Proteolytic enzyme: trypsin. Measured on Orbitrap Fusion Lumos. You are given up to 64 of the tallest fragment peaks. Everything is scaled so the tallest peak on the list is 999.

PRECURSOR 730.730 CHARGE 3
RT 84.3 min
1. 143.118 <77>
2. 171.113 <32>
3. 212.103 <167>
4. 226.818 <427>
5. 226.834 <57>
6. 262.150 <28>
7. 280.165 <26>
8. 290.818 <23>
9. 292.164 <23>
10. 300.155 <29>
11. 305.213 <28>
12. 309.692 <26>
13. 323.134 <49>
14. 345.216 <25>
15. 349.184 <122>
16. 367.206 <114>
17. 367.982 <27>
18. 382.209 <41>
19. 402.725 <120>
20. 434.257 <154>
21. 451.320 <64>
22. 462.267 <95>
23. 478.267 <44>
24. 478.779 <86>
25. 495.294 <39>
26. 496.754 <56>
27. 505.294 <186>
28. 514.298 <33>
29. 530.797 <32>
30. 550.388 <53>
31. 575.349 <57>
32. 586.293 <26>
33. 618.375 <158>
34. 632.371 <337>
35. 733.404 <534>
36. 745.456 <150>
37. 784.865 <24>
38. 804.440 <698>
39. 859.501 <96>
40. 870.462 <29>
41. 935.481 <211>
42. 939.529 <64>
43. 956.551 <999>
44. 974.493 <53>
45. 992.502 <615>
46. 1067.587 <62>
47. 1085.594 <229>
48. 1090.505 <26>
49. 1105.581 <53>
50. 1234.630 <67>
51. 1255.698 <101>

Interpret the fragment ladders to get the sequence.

In neutral form, the 3+ precursor at m/z 730.730 has a mass of 2189.168 Da.

The y ladder begins at 19.018 (water plus a proton) and is read from the C-terminus:
y2 262.150: +243.132 = a gap consistent with R + S
y3 349.184: +87.034 = S
y4 462.267: +113.083 = L/I
y5 575.349: +113.082 = L/I
y6 632.371: +57.022 = G
y7 745.456: +113.085 = L/I
y8 859.501: +114.045 = N
y9 956.551: +97.050 = P
y10 1085.594: +129.043 = E
y12 1255.698: +170.104 = a gap consistent with A + V, or G + L/I
Beyond the last y ion, up to the whole peptide (MH+): 934.48 = a gap of unknown composition

The b series goes from the N-terminus, and its starting value is a proton (1.007):
b1 434.257: +433.250 = E with the terminal +304.21
b2 505.294: +71.037 = A
b3 618.375: +113.081 = L/I
b4 733.404: +115.029 = D
b5 804.440: +71.036 = A
b6 935.481: +131.041 = M
b7 992.502: +57.021 = G
b8 1105.581: +113.079 = L/I
b9 1234.630: +129.049 = E

Partial sequence: [+304.2071]-EALDAMGLEPNLGLLS<243.132>. Leu and Ile weigh the same, so both are written L.

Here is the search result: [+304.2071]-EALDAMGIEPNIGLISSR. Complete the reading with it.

SR accounts for the 243.132 gap (calc. 243.133).
Its calculated mass is 2189.169 Da, and the precursor gives 2189.168.

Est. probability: 0.99
Identified fragments: 143.118 (GI-CO internal); 171.113 (GI internal); 212.103 (PN internal); 262.150 (y2); 300.155 (ALD internal); 305.213 (tag ion); 349.184 (y3); 382.209 (PNIG internal); 434.257 (b1); 462.267 (y4); 478.779 (y9²⁺); 495.294 (PNIGL internal); 505.294 (b2); 575.349 (y5); 618.375 (b3); 632.371 (y6); 733.404 (b4); 745.456 (y7); 804.440 (b5); 859.501 (y8); 935.481 (b6); 939.529 (y9-NH3); 956.551 (y9); 974.493 (b7-H2O); 992.502 (b7); 1067.587 (y10-H2O); 1085.594 (y10); 1105.581 (b8); 1234.630 (b9); 1255.698 (y12)